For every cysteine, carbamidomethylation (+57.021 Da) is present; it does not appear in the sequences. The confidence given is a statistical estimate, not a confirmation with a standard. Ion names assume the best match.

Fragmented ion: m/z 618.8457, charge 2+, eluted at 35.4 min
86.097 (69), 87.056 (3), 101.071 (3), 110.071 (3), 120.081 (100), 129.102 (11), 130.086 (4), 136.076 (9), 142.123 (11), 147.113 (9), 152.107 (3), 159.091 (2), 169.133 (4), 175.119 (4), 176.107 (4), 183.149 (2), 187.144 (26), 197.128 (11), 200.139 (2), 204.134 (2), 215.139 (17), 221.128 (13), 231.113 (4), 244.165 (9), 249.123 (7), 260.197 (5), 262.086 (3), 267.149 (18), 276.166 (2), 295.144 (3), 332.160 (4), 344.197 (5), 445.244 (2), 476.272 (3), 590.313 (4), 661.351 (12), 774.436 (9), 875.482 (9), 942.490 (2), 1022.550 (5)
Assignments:
* 147.11 = y1+
* 260.20 = y2+
* 476.27 = y4+
* 590.31 = y5+
* 661.35 = y6+
* 774.44 = y7+
* 875.48 = y8+
* 1022.55 = y9+
* 215.14 = b2+
* 129.10 = y1-H2O+
* 130.09 = y1-NH3+
* 197.13 = b2-H2O+
* 344.20 = b3-H2O+
* 445.24 = b4-H2O+
* 187.14 = a2+
* 221.13 = TF-CO internal
* 231.11 = TF-H2O internal
* 249.12 = TF internal
* 86.10 = imm(L/I)
* 87.06 = imm(N)
* 120.08 = imm(F)
Candidates:
1. ITFTLANSELK (prob. 99%)
Modified residues: none | Theoretical neutral mass: 1235.6762 Da | Bond coverage: 8 of 10 | Protein match: Cell division protein (VSAL_I2724, B6EM45) | Protein positions: 404-414 | Order not fixed by the main ion series: I1-T2, S8-E9

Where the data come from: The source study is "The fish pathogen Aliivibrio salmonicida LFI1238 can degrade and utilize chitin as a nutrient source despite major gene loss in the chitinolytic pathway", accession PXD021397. The biological source of the sample is Aliivibrio salmonicida LFI1238. Experimental condition: strain: LFI1238; medium: minimal medium with 1% beta-chitin as sole carbon source; time: mid-exponential phase. For digestion, trypsin was used. Setup: Q Exactive, HCD.